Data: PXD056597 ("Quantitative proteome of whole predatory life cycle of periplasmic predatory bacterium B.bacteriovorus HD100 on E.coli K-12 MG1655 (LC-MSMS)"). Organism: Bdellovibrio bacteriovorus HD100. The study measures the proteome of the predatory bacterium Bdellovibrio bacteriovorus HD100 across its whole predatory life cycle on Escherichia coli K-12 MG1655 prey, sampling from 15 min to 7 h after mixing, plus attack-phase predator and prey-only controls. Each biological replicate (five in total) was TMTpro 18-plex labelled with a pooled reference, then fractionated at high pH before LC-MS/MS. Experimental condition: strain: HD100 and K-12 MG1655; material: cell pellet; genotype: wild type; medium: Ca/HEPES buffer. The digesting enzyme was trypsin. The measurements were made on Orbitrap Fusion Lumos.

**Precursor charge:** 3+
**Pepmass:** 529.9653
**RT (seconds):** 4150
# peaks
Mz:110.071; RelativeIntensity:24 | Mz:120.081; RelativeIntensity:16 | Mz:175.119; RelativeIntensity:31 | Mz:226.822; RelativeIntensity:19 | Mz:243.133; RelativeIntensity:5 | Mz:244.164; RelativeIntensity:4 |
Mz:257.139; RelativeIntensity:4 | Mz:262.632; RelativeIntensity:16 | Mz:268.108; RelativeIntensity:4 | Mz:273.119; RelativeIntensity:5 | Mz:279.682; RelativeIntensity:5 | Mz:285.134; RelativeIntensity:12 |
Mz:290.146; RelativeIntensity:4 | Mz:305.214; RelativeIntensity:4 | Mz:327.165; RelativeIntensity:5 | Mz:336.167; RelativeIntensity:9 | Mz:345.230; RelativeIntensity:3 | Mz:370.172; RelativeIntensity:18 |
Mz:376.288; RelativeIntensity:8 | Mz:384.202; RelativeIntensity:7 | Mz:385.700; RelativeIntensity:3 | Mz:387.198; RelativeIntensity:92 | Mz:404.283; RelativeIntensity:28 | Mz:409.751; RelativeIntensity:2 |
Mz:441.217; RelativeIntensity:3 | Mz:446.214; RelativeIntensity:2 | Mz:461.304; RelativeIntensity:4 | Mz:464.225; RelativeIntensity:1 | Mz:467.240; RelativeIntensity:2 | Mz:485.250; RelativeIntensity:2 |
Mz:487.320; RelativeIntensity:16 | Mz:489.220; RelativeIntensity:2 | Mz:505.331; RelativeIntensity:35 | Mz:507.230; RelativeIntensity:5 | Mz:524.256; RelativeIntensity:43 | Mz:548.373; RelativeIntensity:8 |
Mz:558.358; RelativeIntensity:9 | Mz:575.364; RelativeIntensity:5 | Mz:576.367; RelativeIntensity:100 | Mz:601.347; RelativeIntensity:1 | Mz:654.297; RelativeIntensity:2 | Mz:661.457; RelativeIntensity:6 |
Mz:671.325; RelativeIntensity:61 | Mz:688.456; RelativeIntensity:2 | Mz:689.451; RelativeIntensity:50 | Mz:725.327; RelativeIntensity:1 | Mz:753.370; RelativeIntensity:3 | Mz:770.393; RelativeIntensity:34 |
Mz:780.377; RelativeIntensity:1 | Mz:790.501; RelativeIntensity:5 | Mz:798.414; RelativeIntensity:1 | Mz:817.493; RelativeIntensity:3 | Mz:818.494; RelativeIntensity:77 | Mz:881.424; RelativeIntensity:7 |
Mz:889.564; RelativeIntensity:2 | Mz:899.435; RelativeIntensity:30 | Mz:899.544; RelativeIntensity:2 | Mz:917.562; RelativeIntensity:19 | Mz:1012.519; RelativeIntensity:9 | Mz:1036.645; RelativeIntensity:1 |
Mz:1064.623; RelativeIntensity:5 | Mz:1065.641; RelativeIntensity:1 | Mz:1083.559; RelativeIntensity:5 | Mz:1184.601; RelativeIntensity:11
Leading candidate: (+304.21)-VTALEVFHPDR [firm]
Modifications: a TMTpro tag on the N-terminus; Molecular formula: C66[13C]7H115N17[15N]2O20; Calculated mass: 1586.8741 Da; Matched intensity: 92%; Bonds covered: 10 of 10; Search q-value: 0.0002; Protein match: Signal recognition particle protein (srp54, Q6ML93); Protein positions: 285-295; Taxon: Bdellovibrio bacteriovorus; Precursor neutral mass: 1586.874 Da
Ion assignments: 110.071 is immonium H | 120.081 is immonium F | 175.119 is y1 | 243.133 is internal LE | 257.139 is internal FH-CO | 262.632 is y4 2+ | 273.119 is y2-NH3 | 285.134 is internal FH | 290.146 is y2 | 305.214 is cleaved tag | 336.167 is y5 2+ | 370.172 is y3-NH3 | 376.288 is a1 | 384.202 is internal VFH | 385.700 is y6 2+ | 387.198 is y3 | 404.283 is b1 | 441.217 is y7-H2O 2+ | 487.320 is b2-H2O | 505.331 is b2 | 507.230 is y4-NH3 | 524.256 is y4 | 548.373 is a3 | 558.358 is b3-H2O | 576.367 is b3 | 601.347 is b8 2+ | 654.297 is y5-NH3 | 661.457 is a4 | 671.325 is y5 | 689.451 is b4 | 753.370 is y6-NH3 | 770.393 is y6 | 790.501 is a5 | 818.494 is b5 | 881.424 is y7-H2O | 889.564 is a6 | 899.435 is y7 | 899.544 is b6-H2O | 917.562 is b6 | 1012.519 is y8 | 1064.623 is b7 | 1083.559 is y9 | 1184.601 is y10